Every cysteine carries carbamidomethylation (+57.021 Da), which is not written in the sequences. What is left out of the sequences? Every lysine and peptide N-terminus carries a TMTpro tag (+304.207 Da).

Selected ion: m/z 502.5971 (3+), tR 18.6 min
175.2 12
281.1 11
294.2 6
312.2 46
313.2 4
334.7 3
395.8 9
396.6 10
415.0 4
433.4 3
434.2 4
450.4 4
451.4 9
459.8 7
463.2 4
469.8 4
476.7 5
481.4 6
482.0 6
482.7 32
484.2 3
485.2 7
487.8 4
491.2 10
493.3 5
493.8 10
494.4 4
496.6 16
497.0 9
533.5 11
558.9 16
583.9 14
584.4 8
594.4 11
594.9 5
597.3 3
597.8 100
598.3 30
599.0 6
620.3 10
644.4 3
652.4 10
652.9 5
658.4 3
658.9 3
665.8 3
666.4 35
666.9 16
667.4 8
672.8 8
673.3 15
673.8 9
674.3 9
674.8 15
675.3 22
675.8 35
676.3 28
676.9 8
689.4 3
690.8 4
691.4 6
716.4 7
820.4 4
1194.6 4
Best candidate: AREEFQEHR (95%)
Calculated mass: 1504.7707 Da
Mass error: -0.8 ppm
Cleavages seen: 5 of 8
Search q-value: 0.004
Neutral mass: 1504.769 Da
Explained peaks:
597.8 b7++
312.2 y2
666.4 b8++
496.6 precursor-H2O+++
175.2 y1
533.5 b6++
395.8 b4++
716.4 y5
294.2 y2-H2O
487.8 y7++
1194.6 b7
644.4 b3-NH3

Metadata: Sample: Homo sapiens. The sample: strain: Ramos; material: cells; extract: streptavidin enrichment of probe-labelled proteins (protein-directed ABPP); method: TMT multiplex, MS3, Orbitrap; multiplexed conditions: DMSO or competitors FWG-1A, FWG-1B, FWG-2A, FWG-2B (50 µM, 3 h) followed by alkyne probes FWG-3A, FWG-3B, FWG-4A, FWG-4B (10 µM, 1 h); fraction: 03. Proteins were proteolysed with trypsin. Fragmented by CID. Fragment tolerance: 0.5 m/z.